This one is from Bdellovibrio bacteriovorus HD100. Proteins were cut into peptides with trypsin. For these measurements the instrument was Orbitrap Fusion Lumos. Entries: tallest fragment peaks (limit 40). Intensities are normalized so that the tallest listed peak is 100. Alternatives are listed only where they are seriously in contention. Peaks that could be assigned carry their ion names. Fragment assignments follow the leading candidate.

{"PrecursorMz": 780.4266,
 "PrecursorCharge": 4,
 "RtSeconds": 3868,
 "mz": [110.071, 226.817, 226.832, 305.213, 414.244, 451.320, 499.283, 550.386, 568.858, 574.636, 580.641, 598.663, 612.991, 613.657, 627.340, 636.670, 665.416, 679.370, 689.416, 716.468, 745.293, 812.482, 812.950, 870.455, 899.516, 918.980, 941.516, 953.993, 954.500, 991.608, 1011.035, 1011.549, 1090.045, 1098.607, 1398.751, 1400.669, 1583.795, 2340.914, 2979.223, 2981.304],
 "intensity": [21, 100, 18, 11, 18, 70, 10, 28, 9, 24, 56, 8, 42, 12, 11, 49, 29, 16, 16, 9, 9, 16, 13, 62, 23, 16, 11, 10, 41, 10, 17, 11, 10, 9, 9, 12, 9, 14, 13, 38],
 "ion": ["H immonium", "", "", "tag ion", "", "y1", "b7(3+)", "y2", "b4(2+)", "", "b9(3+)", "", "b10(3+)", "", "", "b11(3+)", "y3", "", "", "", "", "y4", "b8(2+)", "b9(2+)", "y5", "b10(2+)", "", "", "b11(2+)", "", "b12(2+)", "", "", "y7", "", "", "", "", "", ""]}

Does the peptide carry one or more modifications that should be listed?
Yes, report a TMTpro tag on the N-terminus, a TMTpro tag on K2 and a TMTpro tag on K19.

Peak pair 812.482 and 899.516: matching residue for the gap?
That is a gap of 87.034, so it matches serine (S) (residue mass 87.032).

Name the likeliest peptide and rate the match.
(tmtpro)-VK(tmtpro)YHTEEEDPALAQSFDVK(tmtpro)
Assignment confidence: confident, 99%